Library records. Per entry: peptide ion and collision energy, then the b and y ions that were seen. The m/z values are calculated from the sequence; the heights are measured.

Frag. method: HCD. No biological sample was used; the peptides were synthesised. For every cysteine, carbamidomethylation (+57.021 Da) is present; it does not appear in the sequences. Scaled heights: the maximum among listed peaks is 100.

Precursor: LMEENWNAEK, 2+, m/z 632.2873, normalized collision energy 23
[1150.483, 16] "y9" | [1117.462, 1] "b9" | [1019.443, 100] "y8" | [988.419, 2] "b8" |
[890.400, 26] "y7" | [803.339, 2] "b6" | [761.358, 17] "y6" | [647.315, 7] "y5" |
[575.745, 17] "y9^2" | [510.225, 8] "y8^2" | [503.217, 3] "b4" | [461.235, 9] "y4" |
[381.182, 1] "y6^2" | [374.174, 8] "b3" | [347.193, 2] "y3" | [276.155, 2] "y2" |
[245.132, 34] "b2" | [147.113, 6] "y1"

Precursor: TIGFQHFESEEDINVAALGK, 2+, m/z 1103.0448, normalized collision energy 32
[1888.871, 18] "b17" | [1817.834, 21] "b16" | [1746.797, 22] "b15" | [1658.802, 34] "y15" |
[1647.729, 34] "b14" | [1533.686, 40] "b13" | [1521.743, 43] "y14" | [1420.602, 74] "b12" |
[1374.675, 34] "y13" | [1305.575, 21] "b11" | [1245.632, 32] "y12" | [1176.532, 27] "b10" |
[1052.521, 6] "y19^2" | [1047.489, 16] "b9" | [995.979, 51] "y18^2" | [967.468, 7] "y17^2" |
[960.457, 37] "b8" | [909.421, 17] "b16^2" | [893.934, 11] "y16^2" | [873.902, 64] "b15^2" |
[831.415, 42] "b7" | [829.905, 56] "y15^2" | [824.368, 76] "b14^2" | [785.488, 19] "y8" |
[767.346, 27] "b13^2" | [710.804, 100] "b12^2" | [684.346, 46] "b6" | [672.404, 36] "y7" |
[558.361, 18] "y6" | [547.287, 6] "b5" | [459.293, 79] "y5" | [419.229, 11] "b4" |
[388.255, 83] "y4" | [317.218, 84] "y3" | [272.160, 25] "b3" | [215.139, 36] "b2" |
[204.134, 85] "y2" | [147.113, 22] "y1"

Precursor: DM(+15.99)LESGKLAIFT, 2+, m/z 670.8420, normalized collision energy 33
[1078.614, 9] "y10" | [1074.550, 18] "b10" | [965.530, 8] "y9" | [961.466, 30] "b9" |
[890.429, 9] "b8" | [836.488, 11] "y8" | [777.345, 5] "b7" | [749.456, 5] "y7" |
[692.434, 2] "y6" | [649.250, 3] "b6" | [592.228, 4] "b5" | [505.196, 13] "b4" |
[481.237, 5] "b9^2" | [445.718, 3] "b8^2" | [380.218, 1] "y3" | [376.154, 25] "b3" |
[267.134, 61] "y2" | [263.070, 100] "b2" | [120.066, 14] "y1"

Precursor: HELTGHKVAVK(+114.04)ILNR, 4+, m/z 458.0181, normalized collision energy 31
[1072.590, 2] "b10" | [927.573, 3] "y7" | [803.416, 2] "b7" | [757.468, 7] "y5" |
[714.410, 2] "b12^2" | [675.321, 7] "b6" | [657.867, 12] "b11^2" | [577.872, 4] "y9^2" |
[538.262, 9] "b5" | [536.799, 48] "b10^2" | [515.330, 92] "y4" | [514.303, 2] "b13^3" |
[487.264, 30] "b9^2" | [481.241, 2] "b4" | [476.609, 5] "b12^3" | [451.746, 23] "b8^2" |
[438.914, 13] "b11^3" | [431.270, 3] "y10^3" | [402.246, 100] "y3" | [380.193, 4] "b3" |
[379.238, 6] "y5^2" | [338.164, 5] "b6^2" | [289.162, 32] "y2" | [267.109, 22] "b2" |
[258.169, 2] "y4^2" | [201.627, 1] "y3^2" | [175.119, 15] "y1"

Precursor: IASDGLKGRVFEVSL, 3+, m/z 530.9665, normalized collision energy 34
[1273.690, 8] "b12" | [1204.705, 2] "y11" | [1034.599, 10] "y9" | [906.504, 13] "y8" |
[739.404, 32] "y14^2" | [730.399, 17] "b14^2" | [703.886, 18] "y13^2" | [686.883, 20] "b13^2" |
[660.370, 6] "y12^2" | [637.349, 76] "b12^2" | [602.856, 7] "y11^2" | [572.827, 10] "b11^2" |
[557.293, 3] "b6" | [517.803, 3] "y9^2" | [499.293, 5] "b10^2" | [449.759, 8] "b9^2" |
[444.209, 10] "b5" | [387.187, 6] "b4" | [318.202, 3] "y3" | [272.160, 5] "b3" |
[219.134, 100] "y2" | [185.128, 57] "b2" | [132.102, 94] "y1"

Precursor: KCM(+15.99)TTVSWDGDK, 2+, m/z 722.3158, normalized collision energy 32
[1315.529, 27] "y11" | [1297.519, 10] "b11" | [1155.499, 20] "y10" | [1125.470, 17] "b9" |
[1010.443, 2] "b8" | [1008.463, 47] "y9" | [907.416, 37] "y8" | [824.364, 11] "b7" |
[806.368, 35] "y7" | [737.332, 16] "b6" | [707.299, 84] "y6" | [658.268, 15] "y11^2" |
[649.263, 9] "b11^2" | [638.264, 7] "b5" | [620.267, 33] "y5" | [537.216, 3] "b4" |
[436.168, 3] "b3" | [434.188, 42] "y4" | [319.161, 100] "y3" | [289.133, 27] "b2" |
[262.140, 18] "y2" | [147.113, 39] "y1"

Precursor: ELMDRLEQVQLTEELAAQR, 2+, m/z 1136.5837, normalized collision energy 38
[1714.832, 11] "b14" | [1627.865, 30] "y14" | [1585.789, 12] "b13" | [1514.781, 40] "y13" |
[1385.738, 41] "y12" | [1355.699, 17] "b11" | [1257.680, 30] "y11" | [1242.615, 31] "b10" |
[1158.611, 43] "y10" | [1114.556, 47] "b9" | [1072.062, 19] "y18^2" | [1030.553, 24] "y9" |
[1015.488, 21] "b8" | [917.469, 41] "y8" | [892.487, 58] "y15^2" | [887.429, 35] "b7" |
[816.421, 17] "y7" | [687.378, 28] "y6" | [645.302, 29] "b5" | [558.336, 51] "y5" |
[445.252, 23] "y4" | [374.215, 19] "y3" | [303.178, 12] "y2" | [243.134, 35] "b2" |
[175.119, 100] "y1"

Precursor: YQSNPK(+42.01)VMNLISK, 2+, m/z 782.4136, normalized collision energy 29
[1272.698, 61] "y11" | [1217.598, 3] "b10" | [1185.666, 18] "y10" | [1071.623, 100] "y9" |
[974.570, 8] "y8" | [859.431, 5] "b7" | [804.465, 22] "y7" | [760.362, 4] "b6" |
[705.396, 34] "y6" | [636.853, 2] "y11^2" | [609.303, 1] "b10^2" | [593.337, 5] "y10^2" |
[590.257, 2] "b5" | [574.356, 15] "y5" | [536.315, 61] "y9^2" | [493.204, 11] "b4" |
[460.313, 5] "y4" | [379.161, 14] "b3" | [347.229, 12] "y3" | [292.129, 85] "b2" |
[234.145, 34] "y2" | [147.113, 8] "y1"

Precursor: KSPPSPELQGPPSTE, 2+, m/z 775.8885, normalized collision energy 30
[1335.643, 26] "y13" | [1302.669, 6] "b13" | [1238.590, 2] "y12" | [1141.537, 5] "y11" |
[1118.584, 12] "b11" | [1054.505, 16] "y10" | [1021.531, 67] "b10" | [964.510, 52] "b9" |
[836.451, 20] "b8" | [828.410, 6] "y8" | [723.367, 15] "b7" | [715.326, 7] "y7" |
[702.362, 6] "b14^2" | [651.838, 6] "b13^2" | [608.322, 18] "b12^2" | [594.325, 6] "b6" |
[587.267, 50] "y6" | [559.796, 21] "b11^2" | [530.246, 100] "y5" | [511.269, 14] "b10^2" |
[497.272, 28] "b5" | [433.193, 35] "y4" | [410.240, 2] "b4" | [313.187, 4] "b3" |
[249.108, 31] "y2" | [216.134, 36] "b2" | [148.060, 12] "y1"

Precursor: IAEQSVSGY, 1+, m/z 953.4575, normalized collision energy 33
[640.294, 21] "y6" | [628.330, 30] "b6" | [529.262, 91] "b5" | [512.235, 24] "y5" |
[442.230, 57] "b4" | [326.135, 55] "y3" | [314.171, 100] "b3" | [239.103, 19] "y2" |
[185.128, 100] "b2" | [182.081, 34] "y1"

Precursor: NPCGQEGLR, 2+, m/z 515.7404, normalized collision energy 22
[856.362, 1] "b8" | [819.378, 20] "y7" | [659.347, 26] "y6" | [602.326, 4] "y5" |
[474.267, 6] "y4" | [458.719, 100] "y8^2" | [410.193, 39] "y7^2" | [372.134, 8] "b3" |
[345.224, 9] "y3" | [212.103, 8] "b2" | [175.119, 6] "y1"